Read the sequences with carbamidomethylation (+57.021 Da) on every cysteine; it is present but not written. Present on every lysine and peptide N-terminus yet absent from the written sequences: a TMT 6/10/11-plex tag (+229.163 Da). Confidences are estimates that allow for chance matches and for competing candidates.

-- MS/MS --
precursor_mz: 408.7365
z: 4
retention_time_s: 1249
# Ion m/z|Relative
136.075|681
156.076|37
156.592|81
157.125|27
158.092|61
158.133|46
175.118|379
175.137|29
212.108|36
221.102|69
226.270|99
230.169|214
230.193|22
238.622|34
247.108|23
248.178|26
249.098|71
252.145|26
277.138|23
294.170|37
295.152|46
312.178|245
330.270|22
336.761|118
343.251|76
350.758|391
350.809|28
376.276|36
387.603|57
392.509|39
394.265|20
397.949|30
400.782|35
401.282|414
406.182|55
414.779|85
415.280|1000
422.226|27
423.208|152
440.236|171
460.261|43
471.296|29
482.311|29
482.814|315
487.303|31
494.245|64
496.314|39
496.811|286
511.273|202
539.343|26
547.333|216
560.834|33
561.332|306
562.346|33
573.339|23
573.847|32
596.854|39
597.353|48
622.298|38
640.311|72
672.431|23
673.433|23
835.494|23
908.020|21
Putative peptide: LKEYEAQHR 0.99
Intensity explained: 66%
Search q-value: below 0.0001
Protein: SAM and SH3 domain-containing protein 1 (SASH1, O94885)
Species: Homo sapiens
Precursor neutral mass: 1630.917 Da
Stretches of unproven order: none
Annotation: 415.28 b_3++ | 136.08 immonium Y | 350.76 b_2++ | 175.12 y_1+ | 561.33 b_5++ | 496.81 b_4++ | 312.18 y_2+ | 230.17 whole tag | 511.27 y_4+ | 440.24 y_3+ | 423.21 y_3-NH3+ | 156.59 y_2++ | 343.25 b_1+ | 640.31 y_5+ | 494.25 y_4-NH3+ | 158.09 y_1-NH3+ | 597.35 b_6++ M+1 | 295.15 y_2-NH3+ | 596.85 b_6++ | 622.30 y_5-H2O+ | 212.11 y_3-NH3++ | 487.30 internal KE | 422.23 y_3-H2O+

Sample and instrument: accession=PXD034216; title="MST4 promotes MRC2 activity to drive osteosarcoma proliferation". The material is from Homo sapiens. The sample: strain: SaOS-2; material: osteosarcoma cells; tmt mix: MST4 overexpression and empty vector control, three replicates each. Protein digestion was performed with trypsin. MS instrument: Orbitrap Fusion | fragmentation: HCD.